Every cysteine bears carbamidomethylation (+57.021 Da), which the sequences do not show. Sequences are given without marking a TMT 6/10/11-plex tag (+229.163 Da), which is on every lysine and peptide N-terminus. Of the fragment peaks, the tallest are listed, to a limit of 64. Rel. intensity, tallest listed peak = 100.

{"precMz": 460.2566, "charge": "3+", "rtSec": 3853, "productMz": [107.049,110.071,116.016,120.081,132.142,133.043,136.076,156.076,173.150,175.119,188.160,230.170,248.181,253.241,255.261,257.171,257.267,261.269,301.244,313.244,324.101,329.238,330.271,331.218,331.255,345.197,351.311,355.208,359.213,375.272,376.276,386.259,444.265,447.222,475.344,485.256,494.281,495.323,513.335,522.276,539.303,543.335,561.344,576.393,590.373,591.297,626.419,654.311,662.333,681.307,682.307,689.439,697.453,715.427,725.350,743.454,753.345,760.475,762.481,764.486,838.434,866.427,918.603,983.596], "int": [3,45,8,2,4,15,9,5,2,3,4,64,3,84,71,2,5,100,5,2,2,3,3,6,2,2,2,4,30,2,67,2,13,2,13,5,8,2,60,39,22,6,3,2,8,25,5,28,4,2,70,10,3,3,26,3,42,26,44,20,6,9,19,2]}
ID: EYCAIHK
ID confidence: 99%
Modifications: only the fixed ones; Formula: C56[13C]8H101N13[15N]2O16S; Calculated mass: 1377.7481 Da; Error: -0.1 ppm; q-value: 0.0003; Precursor neutral mass: 1377.748 Da; Order taken from the database: none
Fragment assignments:
* 110.071 = immonium H
* 133.043 = immonium C(cam)
* 136.076 = immonium Y
* 230.170 = cleaved tag
* 257.171 = y2(2+)
* 331.218 = a1
* 359.213 = b1
* 376.276 = y1
* 494.281 = a2
* 495.323 = y2-18
* 513.335 = y2
* 522.276 = b2
* 626.419 = y3
* 654.311 = a3
* 682.307 = b3
* 697.453 = y4
* 725.350 = a4
* 753.345 = b4
* 838.434 = a5
* 866.427 = b5

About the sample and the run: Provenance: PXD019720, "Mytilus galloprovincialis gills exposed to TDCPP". Sample source (organism): Mytilus galloprovincialis. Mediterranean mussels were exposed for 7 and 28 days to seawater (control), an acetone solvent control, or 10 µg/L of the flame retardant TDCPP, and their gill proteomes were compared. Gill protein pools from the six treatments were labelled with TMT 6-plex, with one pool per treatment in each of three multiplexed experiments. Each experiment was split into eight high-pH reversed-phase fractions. Gill proteins extracted in urea/thiourea/CHAPS, pooled (4 gills), acetone-precipitated, reduced, alkylated, trypsin-digested, TMT6plex-labelled, high-pH reversed-phase fractionated (8 fractions); nanoLC-MS/MS on an LTQ Orbitrap Elite. Conditions of this sample: run type: fraction series; material: gills; mixed conditions: control, solvent control (acetone) and TDCPP 10 µg/L at 7 and 28 days; extract: high pH reversed-phase peptide fraction; fraction: fraction 4. Protein cleavage by trypsin. Instrument of acquisition: LTQ Orbitrap Elite.